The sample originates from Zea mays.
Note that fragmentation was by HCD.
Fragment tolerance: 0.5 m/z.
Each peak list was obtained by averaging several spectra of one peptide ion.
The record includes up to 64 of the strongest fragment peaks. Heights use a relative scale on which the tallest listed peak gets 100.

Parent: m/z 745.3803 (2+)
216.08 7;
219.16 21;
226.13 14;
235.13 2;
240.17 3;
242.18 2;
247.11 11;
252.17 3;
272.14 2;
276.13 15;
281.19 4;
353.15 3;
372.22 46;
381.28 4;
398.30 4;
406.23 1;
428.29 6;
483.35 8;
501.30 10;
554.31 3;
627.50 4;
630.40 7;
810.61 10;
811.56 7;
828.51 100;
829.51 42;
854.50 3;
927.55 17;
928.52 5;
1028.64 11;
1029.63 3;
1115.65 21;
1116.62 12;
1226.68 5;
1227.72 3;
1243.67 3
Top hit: VFQSTVPTEEPQK
Match probability: 0.99
Share of listed intensity explained: 77%
Ion assignments: 219.16 a_2, 247.11 b_2, 372.22 y_3, 483.35 y_4-H2O, 501.30 y_4, 630.40 y_5, 828.51 y_7, 829.51 y_7 isotope, 927.55 y_8, 928.52 y_8 isotope, 1028.64 y_9, 1029.63 y_9 isotope, 1115.65 y_10, 1116.62 y_10 isotope, 1226.68 y_11-NH3, 1227.72 y_11-NH3 isotope, 1243.67 y_11